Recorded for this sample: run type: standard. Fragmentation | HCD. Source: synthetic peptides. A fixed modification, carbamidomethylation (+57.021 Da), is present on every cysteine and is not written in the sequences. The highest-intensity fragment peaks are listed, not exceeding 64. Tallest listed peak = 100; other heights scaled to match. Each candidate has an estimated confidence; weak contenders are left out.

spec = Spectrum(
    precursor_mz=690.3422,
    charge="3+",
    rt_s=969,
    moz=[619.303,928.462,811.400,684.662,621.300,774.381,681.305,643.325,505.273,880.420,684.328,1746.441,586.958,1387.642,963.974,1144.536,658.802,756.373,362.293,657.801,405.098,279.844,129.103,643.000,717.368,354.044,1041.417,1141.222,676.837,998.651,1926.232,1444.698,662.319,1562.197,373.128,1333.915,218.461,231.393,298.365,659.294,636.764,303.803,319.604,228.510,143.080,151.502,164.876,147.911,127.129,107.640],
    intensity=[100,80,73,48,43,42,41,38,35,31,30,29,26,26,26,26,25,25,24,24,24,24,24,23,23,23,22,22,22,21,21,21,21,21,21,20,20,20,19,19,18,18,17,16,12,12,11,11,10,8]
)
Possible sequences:
1. AAAPHHRSPPCLGPDTQTR, 90%
Mods: only the fixed ones | Error: +1.3 ppm | Observed mass: 2068.005 Da
Peak annotations: y4 505.273 | y7 774.381 | y10 1144.536 | y11^2 621.300 | y14^2 811.400 | y16^2 928.462 | y16^3 619.303 | y17^2 963.974 | b2 143.080 | b13^2 676.837 | y7-18 756.373 | prec-18^3 684.328 | prec-17^3 684.662